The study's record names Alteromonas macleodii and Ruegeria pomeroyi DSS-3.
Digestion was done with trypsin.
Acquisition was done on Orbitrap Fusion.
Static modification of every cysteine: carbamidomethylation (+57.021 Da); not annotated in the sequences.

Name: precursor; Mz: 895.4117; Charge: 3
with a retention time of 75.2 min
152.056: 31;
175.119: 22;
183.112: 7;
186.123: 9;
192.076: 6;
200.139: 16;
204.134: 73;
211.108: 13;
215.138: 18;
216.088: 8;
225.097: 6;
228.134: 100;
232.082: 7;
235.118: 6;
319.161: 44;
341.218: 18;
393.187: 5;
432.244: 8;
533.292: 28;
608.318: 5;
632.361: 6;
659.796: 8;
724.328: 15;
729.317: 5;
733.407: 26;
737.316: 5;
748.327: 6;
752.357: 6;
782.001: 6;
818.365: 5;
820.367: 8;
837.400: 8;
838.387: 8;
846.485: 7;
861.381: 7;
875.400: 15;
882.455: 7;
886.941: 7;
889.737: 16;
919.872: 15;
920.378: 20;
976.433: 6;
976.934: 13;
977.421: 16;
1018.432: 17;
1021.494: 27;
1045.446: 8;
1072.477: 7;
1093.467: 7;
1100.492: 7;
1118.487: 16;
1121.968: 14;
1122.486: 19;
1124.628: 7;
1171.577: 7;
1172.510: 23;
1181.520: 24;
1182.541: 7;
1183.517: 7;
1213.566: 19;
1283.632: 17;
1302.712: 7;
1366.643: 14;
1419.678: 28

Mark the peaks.
186.123 = y_2-18; 200.139 = a_2; 204.134 = y_2; 211.108 = b_2-17; 215.138 = internal IT; 225.097 = internal SH; 228.134 = b_2; 235.118 = internal PH; 319.161 = y_3; 341.218 = b_3; 393.187 = internal TGPH; 432.244 = y_4; 533.292 = y_5; 632.361 = y_6; 659.796 = y_12^2; 733.407 = b_7; 752.357 = b_14^2; 846.485 = b_8; 889.737 = parent-17^3; 919.872 = y_17^2; 920.378 = y_17^2 isotope; 1018.432 = b_19-17^2; 1021.494 = y_10; 1093.467 = y_20^2; 1118.487 = b_21-17^2; 1121.968 = y_21^2; 1172.510 = y_22^2; 1181.520 = y_11; 1366.643 = b_13

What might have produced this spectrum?
- LNITGPHIGCDTSHCGACTVTIDGK [high, 99%]

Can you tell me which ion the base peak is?
m/z 228.134 is due to b_2, that is, the first 2 residues (LN), charge 1+.

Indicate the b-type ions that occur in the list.
b2, b3, b7, b8, b13 and b14.

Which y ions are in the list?
y2, y3, y4, y5, y6, y10, y11, y12, y17, y20, y21 and y22.

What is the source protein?
Carbon monoxide dehydrogenase, small subunit (coxS-2, Q5LQT8, Ruegeria pomeroyi), residues 34 to 58.